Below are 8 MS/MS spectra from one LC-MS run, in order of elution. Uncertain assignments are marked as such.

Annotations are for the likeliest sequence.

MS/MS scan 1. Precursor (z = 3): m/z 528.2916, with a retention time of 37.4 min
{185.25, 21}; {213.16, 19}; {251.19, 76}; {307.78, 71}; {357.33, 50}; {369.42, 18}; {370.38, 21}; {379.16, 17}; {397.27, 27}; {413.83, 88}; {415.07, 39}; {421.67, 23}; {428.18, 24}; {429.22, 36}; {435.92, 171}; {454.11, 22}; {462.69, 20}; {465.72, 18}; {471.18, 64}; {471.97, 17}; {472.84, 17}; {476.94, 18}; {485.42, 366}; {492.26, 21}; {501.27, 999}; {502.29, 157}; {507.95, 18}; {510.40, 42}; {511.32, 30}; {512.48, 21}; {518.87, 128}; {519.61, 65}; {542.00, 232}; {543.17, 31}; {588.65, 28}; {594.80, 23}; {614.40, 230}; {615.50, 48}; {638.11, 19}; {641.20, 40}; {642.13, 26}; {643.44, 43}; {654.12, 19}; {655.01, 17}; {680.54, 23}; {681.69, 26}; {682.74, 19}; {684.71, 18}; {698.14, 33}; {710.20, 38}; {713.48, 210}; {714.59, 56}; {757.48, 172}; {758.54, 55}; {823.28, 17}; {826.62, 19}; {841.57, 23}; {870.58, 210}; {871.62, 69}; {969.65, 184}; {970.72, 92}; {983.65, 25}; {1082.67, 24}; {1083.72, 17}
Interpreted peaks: y4 501.27, y4++ 251.19, y5 614.40, y5++ 307.78, y6 713.48, y6++ 357.33, y7 826.62, y7++ 413.83, b4 428.18, b7 757.48, b8 870.58, b8++ 435.92, b9 969.65, b9++ 485.42, b10 1082.67, b10++ 542.00, y4 M+1 502.29, y5 M+1 615.50, y6 M+1 714.59, b7 M+1 758.54, b8 M+1 871.62, b9 M+1 970.72, b10 M+1 1083.72
First choice: KEAVDTLIVIPNDR (prob. 0.90)
PTMs: none
Intensity explained: 75%
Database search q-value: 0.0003
Peptide ends: one end was not made by the enzyme

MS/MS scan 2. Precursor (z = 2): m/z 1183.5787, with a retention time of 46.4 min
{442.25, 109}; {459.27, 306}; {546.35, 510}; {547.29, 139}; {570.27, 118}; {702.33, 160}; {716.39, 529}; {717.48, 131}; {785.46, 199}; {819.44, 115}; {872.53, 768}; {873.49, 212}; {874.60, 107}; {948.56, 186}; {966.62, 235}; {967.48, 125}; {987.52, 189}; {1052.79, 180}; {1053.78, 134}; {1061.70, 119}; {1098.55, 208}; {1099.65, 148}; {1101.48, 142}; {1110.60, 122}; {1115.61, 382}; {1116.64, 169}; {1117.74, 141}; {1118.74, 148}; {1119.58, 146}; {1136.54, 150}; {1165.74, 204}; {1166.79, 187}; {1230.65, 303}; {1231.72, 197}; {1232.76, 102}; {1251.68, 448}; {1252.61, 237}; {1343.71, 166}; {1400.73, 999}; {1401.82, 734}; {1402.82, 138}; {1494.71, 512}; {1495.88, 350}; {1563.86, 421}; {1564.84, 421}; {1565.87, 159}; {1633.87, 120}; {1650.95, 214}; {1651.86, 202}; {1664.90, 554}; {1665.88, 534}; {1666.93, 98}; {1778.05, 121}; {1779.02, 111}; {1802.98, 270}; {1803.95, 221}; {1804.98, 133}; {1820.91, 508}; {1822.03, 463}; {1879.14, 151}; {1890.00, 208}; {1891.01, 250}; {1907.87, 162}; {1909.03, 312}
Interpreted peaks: y4 459.27, y5 546.35, y7 716.39, y9 872.53, y10 987.52, y11 1115.61, y12 1230.65, y13 1343.71, y14 1400.73, y15 1563.86, y16 1664.90, y17 1778.05, y21++ 1061.70, b7 702.33, b9 966.62, b11 1136.54, b12 1251.68, b14 1494.71, b16 1650.95, b18 1820.91, b19 1907.87, y4-NH3 442.25, y11-NH3 1098.55, b8-H2O 785.46, b9-H2O 948.56, b16-NH3 1633.87, b18-H2O 1802.98, b19-H2O 1890.00, y5 M+1 547.29, y7 M+1 717.48, y9 M+1 873.49, b9 M+1 967.48, y11-NH3 M+1 1099.65, y11 M+1 1116.64, y12 M+1 1231.72, b12 M+1 1252.61, y14 M+1 1401.82, b14 M+1 1495.88, y15 M+1 1564.84, b16 M+1 1651.86, y16 M+1 1665.88, y17 M+1 1779.02, b18-H2O M+1 1803.95, b18 M+1 1822.03, b19-H2O M+1 1891.01
First choice: FPGGETLTYGLDQDGVGISPSKQ (prob. 0.99)
PTMs: none
Intensity explained: 83%
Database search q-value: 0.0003
Peptide ends: one end was not made by the enzyme

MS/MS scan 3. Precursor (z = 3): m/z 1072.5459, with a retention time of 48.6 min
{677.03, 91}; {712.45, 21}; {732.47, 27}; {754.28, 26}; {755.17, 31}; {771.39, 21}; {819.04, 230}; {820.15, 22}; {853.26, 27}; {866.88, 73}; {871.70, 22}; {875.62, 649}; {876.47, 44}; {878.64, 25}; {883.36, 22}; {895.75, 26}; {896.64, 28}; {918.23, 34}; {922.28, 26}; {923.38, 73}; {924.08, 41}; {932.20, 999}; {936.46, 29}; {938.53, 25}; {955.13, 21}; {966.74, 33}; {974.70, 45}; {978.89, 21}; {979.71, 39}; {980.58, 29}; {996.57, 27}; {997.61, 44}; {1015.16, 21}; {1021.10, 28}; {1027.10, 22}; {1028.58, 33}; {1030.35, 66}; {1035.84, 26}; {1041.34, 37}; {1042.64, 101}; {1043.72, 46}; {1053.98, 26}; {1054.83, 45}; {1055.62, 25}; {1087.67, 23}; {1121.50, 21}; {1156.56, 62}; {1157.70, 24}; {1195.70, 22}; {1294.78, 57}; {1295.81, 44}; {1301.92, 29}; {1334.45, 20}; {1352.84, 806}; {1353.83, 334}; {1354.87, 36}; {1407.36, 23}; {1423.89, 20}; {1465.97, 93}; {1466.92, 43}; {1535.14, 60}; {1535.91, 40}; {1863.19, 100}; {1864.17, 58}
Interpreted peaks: y10 1042.64, y11 1156.56, y13 1352.84, y13++ 677.03, y14 1465.97, b7 771.39, b15++ 819.04, b16++ 875.62, b17 1863.19, b17++ 932.20, y10 M+1 1043.72, y11 M+1 1157.70, y13 M+1 1353.83, y14 M+1 1466.92, b17 M+1 1864.17
First choice: TSHMVSKAMQDAGYEIIPVNPTIDEALGVK isolated at M+1 (prob. 0.80); TSHMVSKAMQDAGYEIIPVN[+0.9840]PTIDEALGVK (prob. 0.05)

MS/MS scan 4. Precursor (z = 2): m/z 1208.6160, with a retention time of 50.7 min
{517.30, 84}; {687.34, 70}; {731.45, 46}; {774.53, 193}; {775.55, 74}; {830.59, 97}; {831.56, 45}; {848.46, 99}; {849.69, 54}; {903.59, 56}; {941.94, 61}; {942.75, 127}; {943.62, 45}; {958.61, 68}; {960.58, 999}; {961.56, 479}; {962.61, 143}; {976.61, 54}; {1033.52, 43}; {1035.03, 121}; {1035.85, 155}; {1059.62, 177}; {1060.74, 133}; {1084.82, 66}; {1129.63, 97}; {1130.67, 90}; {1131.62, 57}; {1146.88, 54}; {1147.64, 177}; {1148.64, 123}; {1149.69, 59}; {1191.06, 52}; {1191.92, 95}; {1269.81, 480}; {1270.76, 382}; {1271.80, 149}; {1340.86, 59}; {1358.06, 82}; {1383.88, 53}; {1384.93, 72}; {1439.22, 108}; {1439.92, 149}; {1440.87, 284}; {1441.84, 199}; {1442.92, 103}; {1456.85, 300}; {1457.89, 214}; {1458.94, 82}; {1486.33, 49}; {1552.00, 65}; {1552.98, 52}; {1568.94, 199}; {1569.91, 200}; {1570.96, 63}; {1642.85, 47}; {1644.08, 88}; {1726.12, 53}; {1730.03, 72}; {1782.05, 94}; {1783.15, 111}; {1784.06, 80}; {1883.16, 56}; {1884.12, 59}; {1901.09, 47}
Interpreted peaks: y4 517.30, y6 687.34, y7 774.53, y8 903.59, y9 960.58, y10 1059.62, y12 1269.81, y13 1383.88, y14 1440.87, y15 1568.94, y18 1782.05, y20++ 1035.03, y21++ 1084.82, b8 848.46, b9 976.61, b10 1033.52, b11 1147.64, b14 1456.85, b16 1642.85, b17 1730.03, y15-NH3 1552.00, b7-H2O 731.45, b8-H2O 830.59, b9-H2O 958.61, b11-H2O 1129.63, b13-NH3 1340.86, b14-NH3 1439.92, y7 M+1 775.55, b8-H2O M+1 831.56, y9 M+1 961.56, y10 M+1 1060.74, b11 M+1 1148.64, y12 M+1 1270.76, y14 M+1 1441.84, b14 M+1 1457.89, y15-NH3 M+1 1552.98, y15 M+1 1569.91, y18 M+1 1783.15
First choice: TFVWTGGVQGNPLVGESGLEVNR (prob. 0.99)
PTMs: none
Intensity explained: 75%
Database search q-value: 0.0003
Peptide ends: one end was not made by the enzyme

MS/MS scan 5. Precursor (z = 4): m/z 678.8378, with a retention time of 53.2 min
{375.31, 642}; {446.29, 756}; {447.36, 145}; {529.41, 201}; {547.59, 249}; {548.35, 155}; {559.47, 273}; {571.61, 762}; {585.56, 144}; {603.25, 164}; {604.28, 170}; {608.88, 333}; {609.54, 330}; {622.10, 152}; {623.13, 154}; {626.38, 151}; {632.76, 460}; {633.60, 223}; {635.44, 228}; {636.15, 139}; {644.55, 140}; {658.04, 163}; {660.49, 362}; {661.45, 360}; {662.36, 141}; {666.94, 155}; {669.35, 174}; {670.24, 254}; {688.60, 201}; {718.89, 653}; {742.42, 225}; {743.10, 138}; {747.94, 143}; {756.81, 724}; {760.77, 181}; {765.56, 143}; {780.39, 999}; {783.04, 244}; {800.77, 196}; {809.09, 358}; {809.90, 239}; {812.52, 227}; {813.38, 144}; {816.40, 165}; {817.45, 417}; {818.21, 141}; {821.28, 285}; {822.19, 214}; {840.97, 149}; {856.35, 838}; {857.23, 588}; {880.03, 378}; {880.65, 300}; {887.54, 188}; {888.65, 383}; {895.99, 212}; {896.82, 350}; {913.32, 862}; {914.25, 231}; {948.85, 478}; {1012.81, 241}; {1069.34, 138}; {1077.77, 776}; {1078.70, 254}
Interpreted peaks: y3 375.31, y4 446.29, y5 559.47, y6 688.60, y8 887.54, b14++ 821.28, b16++ 913.32, b16+++ 609.54, b17++ 948.85, b19++ 1077.77, b19+++ 718.89, b21+++ 780.39, b13++ or b20+++ 756.81, y7 or b7-H2O 816.40, y4 M+1 447.36
First choice: MVMKKESFSPSEMQ[+0.9840]AIAQELASLR (prob. 0.40); MVMKKESFSPSEMQAIAQ[+0.9840]ELASLR (prob. 0.40)

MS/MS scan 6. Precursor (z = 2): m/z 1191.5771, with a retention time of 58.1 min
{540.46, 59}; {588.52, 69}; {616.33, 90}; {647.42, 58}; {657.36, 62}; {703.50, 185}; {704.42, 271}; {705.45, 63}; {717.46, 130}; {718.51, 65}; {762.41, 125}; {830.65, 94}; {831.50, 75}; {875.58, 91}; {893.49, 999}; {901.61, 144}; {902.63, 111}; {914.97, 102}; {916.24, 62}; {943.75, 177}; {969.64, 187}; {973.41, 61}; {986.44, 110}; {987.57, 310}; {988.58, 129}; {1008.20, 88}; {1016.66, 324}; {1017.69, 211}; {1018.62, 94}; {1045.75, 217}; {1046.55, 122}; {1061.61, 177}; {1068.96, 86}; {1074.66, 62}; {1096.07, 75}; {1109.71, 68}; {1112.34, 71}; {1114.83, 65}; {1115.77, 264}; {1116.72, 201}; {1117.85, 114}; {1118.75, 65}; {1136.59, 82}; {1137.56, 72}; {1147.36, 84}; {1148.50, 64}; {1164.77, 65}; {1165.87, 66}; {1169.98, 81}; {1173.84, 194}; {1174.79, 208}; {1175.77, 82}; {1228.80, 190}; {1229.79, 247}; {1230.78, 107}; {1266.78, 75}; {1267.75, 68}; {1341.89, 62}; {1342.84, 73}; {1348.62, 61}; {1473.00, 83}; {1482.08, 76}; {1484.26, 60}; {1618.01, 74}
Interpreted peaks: y5 616.33, y6 717.46, y7 830.65, y8 901.61, y9 1016.66, y10 1115.77, y11 1228.80, y12 1341.89, y13 1473.00, y18++ 943.75, y20++ 1045.75, y19-H2O++ 1008.20, b9-NH3 893.49, b11-H2O 1136.59, b13-H2O 1348.62, y6 M+1 718.51, y9 M+1 1017.69, y10 M+1 1116.72
First choice: YEGFGPN[+0.9840]GSMIIVDALTNNVNR (prob. 0.80)

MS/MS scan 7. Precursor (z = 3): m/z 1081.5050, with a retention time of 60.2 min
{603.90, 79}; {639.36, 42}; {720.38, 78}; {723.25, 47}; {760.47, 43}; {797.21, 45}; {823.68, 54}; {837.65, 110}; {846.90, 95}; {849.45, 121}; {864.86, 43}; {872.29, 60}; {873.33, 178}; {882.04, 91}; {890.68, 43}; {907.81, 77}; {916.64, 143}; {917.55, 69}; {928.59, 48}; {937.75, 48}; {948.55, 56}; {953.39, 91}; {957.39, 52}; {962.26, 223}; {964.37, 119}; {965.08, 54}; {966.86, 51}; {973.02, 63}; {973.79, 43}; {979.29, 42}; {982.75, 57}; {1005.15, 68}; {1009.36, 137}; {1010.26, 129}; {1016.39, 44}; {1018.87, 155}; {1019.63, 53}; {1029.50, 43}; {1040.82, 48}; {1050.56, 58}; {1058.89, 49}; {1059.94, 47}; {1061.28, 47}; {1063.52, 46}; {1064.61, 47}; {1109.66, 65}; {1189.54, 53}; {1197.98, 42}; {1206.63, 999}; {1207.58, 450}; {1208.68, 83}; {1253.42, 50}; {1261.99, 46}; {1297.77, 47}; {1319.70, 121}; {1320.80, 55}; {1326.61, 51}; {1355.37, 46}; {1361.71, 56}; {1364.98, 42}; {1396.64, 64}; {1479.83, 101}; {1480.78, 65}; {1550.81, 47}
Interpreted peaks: y6 720.38, y7 849.45, y9 1109.66, y10 1206.63, y11 1319.70, y12 1479.83, y13 1550.81, b6 723.25, b12 1361.71, b14++ 760.47, b16++ 846.90, b17++ 882.04, b19++ 1018.87, b16-H2O++ 837.65, b17-H2O++ 873.33, b18-H2O++ or b18-NH3++ 953.39, b18++ or y8 962.26, y10 M+1 1207.58, y11 M+1 1320.80, y12 M+1 1480.78
First choice: VDYMDVSPKQVVSAATAC[+57.0215]IPFLENDDSNR isolated at M+1 (prob. 0.70); VDYMDVSPKQ[+0.9840]VVSAATAC[+57.0215]IPFLENDDSNR (prob. 0.15)

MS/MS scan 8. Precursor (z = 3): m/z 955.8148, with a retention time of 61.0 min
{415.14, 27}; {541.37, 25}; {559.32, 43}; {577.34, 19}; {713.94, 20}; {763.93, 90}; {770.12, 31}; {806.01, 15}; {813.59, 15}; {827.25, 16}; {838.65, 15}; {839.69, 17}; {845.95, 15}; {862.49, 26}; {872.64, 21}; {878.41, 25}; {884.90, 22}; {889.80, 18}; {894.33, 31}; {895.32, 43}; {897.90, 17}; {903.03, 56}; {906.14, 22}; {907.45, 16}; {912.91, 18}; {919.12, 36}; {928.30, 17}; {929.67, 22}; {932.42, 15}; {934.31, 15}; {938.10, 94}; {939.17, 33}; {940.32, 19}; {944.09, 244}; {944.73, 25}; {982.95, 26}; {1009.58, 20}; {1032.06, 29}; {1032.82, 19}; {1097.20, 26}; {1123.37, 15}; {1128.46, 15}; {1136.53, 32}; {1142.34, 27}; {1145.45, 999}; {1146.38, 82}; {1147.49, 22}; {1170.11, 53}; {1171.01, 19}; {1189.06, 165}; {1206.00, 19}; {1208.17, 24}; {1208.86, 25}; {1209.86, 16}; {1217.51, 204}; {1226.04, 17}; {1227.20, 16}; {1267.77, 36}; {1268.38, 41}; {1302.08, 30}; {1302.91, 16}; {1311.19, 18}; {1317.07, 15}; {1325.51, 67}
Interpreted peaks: y7 895.32, y8 1009.58, y13++ 770.12, y18++ 1032.06, y20++ 1145.45, y20+++ 763.93, y21++ 1189.06, y22++ 1217.51, y23++ 1267.77, y24++ 1325.51, b17++ 872.64, y22-H2O++ 1208.17, b4-H2O 415.14, b6-H2O 559.32
First choice: ESDTGSPEVQIAILTDSINNLNEHLR (prob. 0.90)
PTMs: none
Intensity explained: 55%
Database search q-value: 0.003
Peptide ends: one end was not made by the enzyme

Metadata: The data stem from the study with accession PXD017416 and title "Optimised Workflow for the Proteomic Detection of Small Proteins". The sample analysed here came from Bacillus subtilis subsp. subtilis str. 168. Recorded for this sample: strain: 168 trp+; material: cells (intracellular proteins); extract: Arg-C digest; method: LTQ Orbitrap Elite, CID. Ions fragmented via CID. Expect fragment mass errors of up to 0.5 m/z.